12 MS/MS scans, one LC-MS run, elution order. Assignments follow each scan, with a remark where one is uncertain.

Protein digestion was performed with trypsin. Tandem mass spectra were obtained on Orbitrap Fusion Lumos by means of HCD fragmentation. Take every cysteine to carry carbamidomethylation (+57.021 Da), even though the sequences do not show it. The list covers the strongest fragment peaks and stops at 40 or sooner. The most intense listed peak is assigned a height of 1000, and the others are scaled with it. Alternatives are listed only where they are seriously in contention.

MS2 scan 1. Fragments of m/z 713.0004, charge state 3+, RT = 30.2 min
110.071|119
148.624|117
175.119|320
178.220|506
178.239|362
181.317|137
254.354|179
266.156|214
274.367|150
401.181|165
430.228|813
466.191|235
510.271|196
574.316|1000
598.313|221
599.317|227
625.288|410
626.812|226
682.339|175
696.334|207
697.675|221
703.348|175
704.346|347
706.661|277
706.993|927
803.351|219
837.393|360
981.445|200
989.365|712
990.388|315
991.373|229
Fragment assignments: [(175.12, "y1+"), (266.16, "y4++"), (401.18, "b3+"), (510.27, "y8++"), (574.32, "y9++"), (706.66, "p-H2O+++"), (706.99, "p-NH3+++"), (803.35, "b13++"), (981.45, "b16++"), (989.37, "b8+")]
Assignment: REDCSPEDKPYIDEARR with an M+1 precursor 0.90
Mods: only the fixed ones | Backbone bonds with an ion: 5 of 16

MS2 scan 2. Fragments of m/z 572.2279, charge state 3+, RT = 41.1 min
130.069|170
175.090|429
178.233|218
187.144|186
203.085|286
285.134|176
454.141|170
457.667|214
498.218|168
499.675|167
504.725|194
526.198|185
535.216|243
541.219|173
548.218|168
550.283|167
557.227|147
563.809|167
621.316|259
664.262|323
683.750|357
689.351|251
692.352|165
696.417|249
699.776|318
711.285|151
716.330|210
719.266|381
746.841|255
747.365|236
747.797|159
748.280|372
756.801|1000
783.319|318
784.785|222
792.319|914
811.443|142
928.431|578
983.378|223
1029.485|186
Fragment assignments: [(175.09, "a2+"), (203.09, "b2+"), (498.22, "b6-H2O+"), (664.26, "y11++"), (699.78, "y12++"), (747.80, "y13-H2O++"), (756.80, "y13++"), (783.32, "y14-H2O++"), (784.79, "b14++"), (792.32, "y14++")]
Assignment: MANAGAICCHLSEDK + a calcium ion in place of two protons (+37.947 Da) (site open) 0.40 / something unlisted 0.60

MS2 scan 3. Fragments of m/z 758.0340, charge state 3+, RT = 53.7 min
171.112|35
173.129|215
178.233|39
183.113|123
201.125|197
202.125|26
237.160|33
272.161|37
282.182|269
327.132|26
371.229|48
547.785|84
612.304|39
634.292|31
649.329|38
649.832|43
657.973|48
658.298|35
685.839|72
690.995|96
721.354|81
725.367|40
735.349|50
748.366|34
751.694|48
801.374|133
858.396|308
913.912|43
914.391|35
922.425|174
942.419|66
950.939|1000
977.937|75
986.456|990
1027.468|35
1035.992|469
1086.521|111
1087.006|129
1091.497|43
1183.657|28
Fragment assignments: [(171.11, "int(VA)"), (173.13, "a2+"), (183.11, "b2-H2O+"), (201.13, "b2+"), (272.16, "int(TVA)"), (282.18, "b3-H2O+"), (371.23, "b4+"), (547.79, "y9++"), (612.30, "y10++"), (657.97, "y17+++"), (685.84, "y11++"), (691.00, "y18+++"), (721.35, "y12++"), (751.69, "p-H2O+++"), (801.37, "y13++"), (858.40, "y14++"), (913.91, "y15-NH3++"), (922.43, "y15++"), (942.42, "y16-NH3++"), (950.94, "y16++"), (977.94, "y17-NH3++"), (986.46, "y17++"), (1027.47, "y18-NH3++"), (1035.99, "y18++"), (1086.52, "y19++")]
Assignment: VTVAGQNCAFEPERYSVSTR with an M+1 precursor 0.99
Mods: only the fixed ones | Backbone bonds with an ion: 11 of 19

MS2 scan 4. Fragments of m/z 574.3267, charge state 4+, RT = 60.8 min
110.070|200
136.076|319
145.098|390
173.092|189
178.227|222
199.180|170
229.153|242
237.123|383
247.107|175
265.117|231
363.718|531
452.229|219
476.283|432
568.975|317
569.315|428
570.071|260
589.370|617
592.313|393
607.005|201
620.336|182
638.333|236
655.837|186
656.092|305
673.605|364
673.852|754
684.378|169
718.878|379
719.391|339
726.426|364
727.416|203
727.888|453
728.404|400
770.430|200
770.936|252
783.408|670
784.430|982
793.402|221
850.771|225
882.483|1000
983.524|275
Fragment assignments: [(110.07, "imm(H)"), (363.72, "y6++"), (476.28, "y4+"), (568.98, "b17+++"), (569.32, "b17+++ isotope"), (589.37, "y5+"), (592.31, "b12++"), (684.38, "b14++"), (718.88, "b15-H2O++"), (726.43, "y6+"), (727.42, "b7+"), (727.89, "b15++"), (784.43, "b16++")]
Assignment: RVTLAADRGGADIASIHLVTTR with an M+1 precursor 0.90
Mods: none | Backbone bonds with an ion: 7 of 21

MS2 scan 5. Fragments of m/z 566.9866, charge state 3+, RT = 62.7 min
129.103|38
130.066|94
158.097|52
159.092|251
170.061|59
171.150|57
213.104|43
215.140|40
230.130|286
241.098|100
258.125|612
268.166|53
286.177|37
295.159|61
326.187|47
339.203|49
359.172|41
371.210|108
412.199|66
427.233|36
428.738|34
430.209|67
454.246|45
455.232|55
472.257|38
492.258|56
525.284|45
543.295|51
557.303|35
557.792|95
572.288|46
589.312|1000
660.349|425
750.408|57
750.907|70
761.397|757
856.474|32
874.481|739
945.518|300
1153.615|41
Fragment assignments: [(129.10, "y1-H2O+"), (159.09, "imm(W)"), (171.15, "a2+"), (750.41, "y13++"), (750.91, "y13++ isotope"), (1153.62, "y10+")]
Assignment: VVAFKPEHSGLWSIK with an M+1 precursor 0.45 / something unlisted 0.55

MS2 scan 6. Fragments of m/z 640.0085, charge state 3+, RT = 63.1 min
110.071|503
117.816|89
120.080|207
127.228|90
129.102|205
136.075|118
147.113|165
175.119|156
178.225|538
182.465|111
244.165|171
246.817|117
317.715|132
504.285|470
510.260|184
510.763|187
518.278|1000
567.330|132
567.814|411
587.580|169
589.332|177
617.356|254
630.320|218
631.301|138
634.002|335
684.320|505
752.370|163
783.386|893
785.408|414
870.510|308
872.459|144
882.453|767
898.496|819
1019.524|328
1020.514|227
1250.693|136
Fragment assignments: [(110.07, "imm(H)"), (136.08, "imm(Y)"), (175.12, "y1+"), (510.26, "y8++"), (510.76, "y8++ isotope"), (518.28, "b8++"), (567.81, "b9++"), (617.36, "b10++"), (634.00, "p-NH3+++"), (684.32, "y5+"), (783.39, "y6+"), (785.41, "b6+"), (882.45, "y7+"), (898.50, "b7+"), (1019.52, "y8+")]
Assignment: RQLLNCLHVVTMYNR with an M+1 precursor 0.90
Mods: only the fixed ones | Backbone bonds with an ion: 6 of 14

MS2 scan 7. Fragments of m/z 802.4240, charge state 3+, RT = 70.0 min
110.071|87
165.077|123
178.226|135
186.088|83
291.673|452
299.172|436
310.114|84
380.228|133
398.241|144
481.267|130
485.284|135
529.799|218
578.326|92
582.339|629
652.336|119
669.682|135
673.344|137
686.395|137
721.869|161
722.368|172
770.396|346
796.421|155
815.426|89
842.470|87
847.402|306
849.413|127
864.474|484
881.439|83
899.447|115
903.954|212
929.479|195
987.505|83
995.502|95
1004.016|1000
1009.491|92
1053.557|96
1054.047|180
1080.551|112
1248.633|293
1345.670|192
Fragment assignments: [(110.07, "imm(H)"), (481.27, "b8++"), (529.80, "b9++"), (578.33, "b10++"), (673.34, "y13++"), (721.87, "y14++"), (722.37, "y14++ isotope"), (770.40, "y15++"), (864.47, "b7+"), (881.44, "y8+"), (1009.49, "y9+"), (1080.55, "y10+"), (1248.63, "y12+"), (1345.67, "y13+")]
Assignment: SIVIHWQPPPPAAQNGEITGYK with an M+2 precursor 0.90
Mods: none | Backbone bonds with an ion: 7 of 21

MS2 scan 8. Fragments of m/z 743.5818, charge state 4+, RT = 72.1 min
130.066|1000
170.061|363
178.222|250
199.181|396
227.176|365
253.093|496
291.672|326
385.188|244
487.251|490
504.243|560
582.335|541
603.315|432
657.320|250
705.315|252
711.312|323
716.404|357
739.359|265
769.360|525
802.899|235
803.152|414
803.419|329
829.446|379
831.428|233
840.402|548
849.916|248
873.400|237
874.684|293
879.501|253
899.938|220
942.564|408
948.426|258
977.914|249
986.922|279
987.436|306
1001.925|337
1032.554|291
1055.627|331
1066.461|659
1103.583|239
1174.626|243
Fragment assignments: [(253.09, "b2+"), (385.19, "b7++"), (504.24, "y4+"), (603.32, "y5+"), (711.31, "y19+++"), (716.40, "y6+"), (769.36, "b7+"), (831.43, "y7+"), (840.40, "b8+"), (977.91, "b19++"), (1066.46, "y19++")]
Assignment: DHLGFQAAPGPQDREPGGAWDLVAEER, carrying an iron(III) ion in place of three protons (+52.911 Da) at an undetermined site 0.40 / something unlisted 0.60

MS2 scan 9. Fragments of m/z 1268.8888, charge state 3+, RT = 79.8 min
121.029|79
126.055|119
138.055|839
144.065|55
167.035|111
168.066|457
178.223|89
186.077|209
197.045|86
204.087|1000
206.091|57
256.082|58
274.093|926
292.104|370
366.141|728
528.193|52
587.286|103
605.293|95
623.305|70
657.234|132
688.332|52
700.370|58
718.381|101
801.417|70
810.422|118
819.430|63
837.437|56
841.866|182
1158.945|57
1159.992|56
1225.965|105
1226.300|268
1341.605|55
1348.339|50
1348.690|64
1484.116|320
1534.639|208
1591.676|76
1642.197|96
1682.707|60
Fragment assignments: [(605.29, "b6-H2O+"), (623.31, "b6+"), (718.38, "b7-H2O+"), (810.42, "y8+"), (819.43, "b8-H2O+"), (837.44, "b8+"), (841.87, "y16++"), (1341.61, "y13+"), (1484.12, "y27++"), (1534.64, "y28++"), (1682.71, "y16+")]
Assignment: LSSSFTITPNMFCAGYDTQPEDACQGDSGGPHVTR with an M+1 precursor 0.60 / something unlisted 0.40

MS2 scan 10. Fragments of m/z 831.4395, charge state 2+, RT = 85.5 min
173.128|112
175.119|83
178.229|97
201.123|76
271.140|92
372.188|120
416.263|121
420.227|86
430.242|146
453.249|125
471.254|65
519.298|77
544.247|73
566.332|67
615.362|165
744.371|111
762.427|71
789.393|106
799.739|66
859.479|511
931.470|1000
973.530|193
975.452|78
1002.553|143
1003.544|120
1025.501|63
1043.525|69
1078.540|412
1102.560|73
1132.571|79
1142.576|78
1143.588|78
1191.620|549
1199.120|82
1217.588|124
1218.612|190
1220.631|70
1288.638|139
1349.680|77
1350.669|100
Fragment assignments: [(173.13, "a2+"), (175.12, "y1+"), (201.12, "b2+"), (271.14, "int(NGV)"), (372.19, "b4+"), (453.25, "b5-H2O+"), (471.25, "b5+"), (566.33, "b6-H2O+"), (931.47, "y9+"), (1078.54, "y10+"), (1191.62, "y11+")]
Assignment: SINGVLFPGGSVN(deam)LMR 0.40 / something unlisted 0.60

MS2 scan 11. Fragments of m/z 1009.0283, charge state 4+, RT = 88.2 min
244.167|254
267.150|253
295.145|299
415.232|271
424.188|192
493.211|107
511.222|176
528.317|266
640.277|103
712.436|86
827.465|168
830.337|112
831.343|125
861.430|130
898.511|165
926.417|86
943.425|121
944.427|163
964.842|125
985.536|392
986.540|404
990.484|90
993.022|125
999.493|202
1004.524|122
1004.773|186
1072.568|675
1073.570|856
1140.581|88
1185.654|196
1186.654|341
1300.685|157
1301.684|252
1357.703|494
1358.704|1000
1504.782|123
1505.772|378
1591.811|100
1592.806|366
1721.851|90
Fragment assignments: [(964.84, "y28+++"), (993.02, "y20++"), (1004.52, "p-NH3++++"), (1004.77, "p-NH3++++ isotope"), (1140.58, "b10+")]
Assignment: NLYQHSNLGIPGVWAFHIGSTSPLDNVRPATIGGDLSK with an M+1 precursor 0.50 / something unlisted 0.50

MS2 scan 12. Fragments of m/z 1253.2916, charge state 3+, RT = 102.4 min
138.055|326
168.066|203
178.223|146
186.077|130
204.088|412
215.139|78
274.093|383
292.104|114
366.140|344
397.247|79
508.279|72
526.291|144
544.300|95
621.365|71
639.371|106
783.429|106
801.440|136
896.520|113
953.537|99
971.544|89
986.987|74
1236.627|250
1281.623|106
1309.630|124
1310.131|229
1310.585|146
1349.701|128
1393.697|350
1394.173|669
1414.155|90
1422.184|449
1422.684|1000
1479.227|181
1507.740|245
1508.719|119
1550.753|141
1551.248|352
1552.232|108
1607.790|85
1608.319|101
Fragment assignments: [(215.14, "b2+"), (526.29, "b5-H2O+"), (544.30, "b5+"), (639.37, "b6-H2O+"), (783.43, "b8-H2O+"), (801.44, "b8+"), (896.52, "b9-H2O+"), (953.54, "b10-H2O+"), (971.54, "b10+"), (1236.63, "y10+"), (1309.63, "y22++"), (1310.13, "y22++ isotope"), (1349.70, "y11+"), (1422.18, "y25++"), (1422.68, "y25++ isotope"), (1550.75, "y28++"), (1551.25, "y28++ isotope")]
Assignment: TLESLLSGLGPAGPFDMVYWTGDIPAHNIWQQSR with an M+1 precursor 0.80 / TLESLLSGLGPAGPFDMVYWTGDIPAHN(deam)IWQQSR 0.05 / something unlisted 0.15
Deamidation and a 13C precursor both add about 1 Da.